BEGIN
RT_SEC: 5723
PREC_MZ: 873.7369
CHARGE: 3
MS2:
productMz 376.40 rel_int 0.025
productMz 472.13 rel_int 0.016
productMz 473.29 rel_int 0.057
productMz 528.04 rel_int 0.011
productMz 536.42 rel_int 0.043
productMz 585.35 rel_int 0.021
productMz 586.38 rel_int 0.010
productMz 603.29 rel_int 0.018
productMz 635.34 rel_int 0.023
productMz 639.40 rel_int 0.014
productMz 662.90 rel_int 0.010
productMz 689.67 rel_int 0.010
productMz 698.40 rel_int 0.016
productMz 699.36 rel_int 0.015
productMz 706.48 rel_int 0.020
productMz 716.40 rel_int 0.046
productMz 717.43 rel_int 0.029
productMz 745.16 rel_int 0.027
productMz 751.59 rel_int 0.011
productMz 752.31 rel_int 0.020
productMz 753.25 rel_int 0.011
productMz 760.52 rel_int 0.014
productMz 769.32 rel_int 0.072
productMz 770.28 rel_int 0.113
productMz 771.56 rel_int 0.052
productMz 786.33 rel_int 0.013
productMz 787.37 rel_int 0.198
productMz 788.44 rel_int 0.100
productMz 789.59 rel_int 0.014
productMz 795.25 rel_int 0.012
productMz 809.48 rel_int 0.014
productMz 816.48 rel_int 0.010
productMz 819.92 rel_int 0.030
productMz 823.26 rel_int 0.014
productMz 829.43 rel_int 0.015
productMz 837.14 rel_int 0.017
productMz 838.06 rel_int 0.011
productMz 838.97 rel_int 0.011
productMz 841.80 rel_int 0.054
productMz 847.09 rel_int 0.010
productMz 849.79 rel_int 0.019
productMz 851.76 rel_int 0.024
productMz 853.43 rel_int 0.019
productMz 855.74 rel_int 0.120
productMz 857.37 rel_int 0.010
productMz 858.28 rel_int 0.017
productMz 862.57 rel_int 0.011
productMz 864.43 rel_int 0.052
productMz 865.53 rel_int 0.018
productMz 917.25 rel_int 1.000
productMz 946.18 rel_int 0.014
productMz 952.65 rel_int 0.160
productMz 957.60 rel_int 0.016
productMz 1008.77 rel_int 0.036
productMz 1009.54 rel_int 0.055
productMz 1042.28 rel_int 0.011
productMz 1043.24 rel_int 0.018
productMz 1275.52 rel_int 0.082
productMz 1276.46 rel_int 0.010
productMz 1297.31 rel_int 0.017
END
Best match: NC[+57.0215]QTVLAPC[+57.0215]SPNPC[+57.0215]ENAAVC[+57.0215]K[+229.1629], probability 0.99
PTMs: carbamidomethylation on C2, carbamidomethylation on C9, carbamidomethylation on C14, carbamidomethylation on C20 and a TMT 6/10/11-plex tag on K21
Elemental formula: C103[13C]4H176N31[15N]O36S4
Calculated monoisotopic mass: 2618.1912 Da
Bonds covered: 7 of 20
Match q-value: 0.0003
From protein: Neurogenic locus notch homolog protein 2 (Notch2, O35516)
Species: Mus musculus
Order not shown by the fragments: N1-L6, P8-S10, P11-A17
Interpreted peaks:
y1 +K[+229.1629] 376.40
y2 +C[+57.0215] 536.42
y3 +V 635.34
y4 +A 706.48
y11^2+ 745.16
y14^2+ +PC[+57.0215]S 917.25
y15^2+ +A 952.65
b6 716.40
b7 +A 787.37
b5-H2O 585.35
b7-H2O 769.32
b7-NH3 770.28
b15-H2O^2+ 855.74
b5-H2O iso1 586.38

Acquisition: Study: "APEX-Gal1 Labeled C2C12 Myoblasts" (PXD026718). The sample was sourced from Mus musculus. Sample conditions: strain: C2C12; material: myoblast cells; treatment: APEX-galectin-1 proximity labeling; extract: streptavidin enrichment of biotinylated proteins. Digested with trypsin. Which instrument and fragmentation? Orbitrap Fusion and CID. Expect fragment mass errors of up to 0.5 m/z.